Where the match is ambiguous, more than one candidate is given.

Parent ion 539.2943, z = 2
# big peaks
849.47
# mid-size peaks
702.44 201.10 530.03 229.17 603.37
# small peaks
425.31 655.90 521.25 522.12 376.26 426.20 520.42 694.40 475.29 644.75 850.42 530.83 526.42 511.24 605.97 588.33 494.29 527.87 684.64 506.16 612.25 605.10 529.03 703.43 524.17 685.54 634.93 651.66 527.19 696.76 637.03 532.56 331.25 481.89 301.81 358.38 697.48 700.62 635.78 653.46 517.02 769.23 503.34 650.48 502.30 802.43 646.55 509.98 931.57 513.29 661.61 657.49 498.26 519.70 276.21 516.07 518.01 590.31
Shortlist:
* DIFVDLVEK 99%
Formula: C50H80N10O16
Calculated mass: 1076.5754 Da
Precursor mass error: -1.2 ppm
Cleavages seen: 7 of 8
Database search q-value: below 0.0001
Observed mass: 1076.574 Da
Residues whose order the peaks leave open: D1-I2
Annotated peaks: a2 (201.10), b2 (229.17), y2 (276.21), b3 (376.26), y7++ (425.31), b4 (475.29), prec-H2O++ (530.03), b5 (590.31), y5 (603.37), y6 (702.44), b6 (703.43), b7 (802.43), y7 (849.47), y7 isotope (850.42), b8 (931.57)

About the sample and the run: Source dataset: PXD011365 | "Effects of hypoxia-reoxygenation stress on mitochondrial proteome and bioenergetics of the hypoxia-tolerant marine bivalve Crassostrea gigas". Sample origin: Magallana gigas. The sample: material: gill mitochondria; extract: phosphoprotein-enriched mitochondrial proteins. Digestion: trypsin. Fragment tolerance: 0.5 m/z.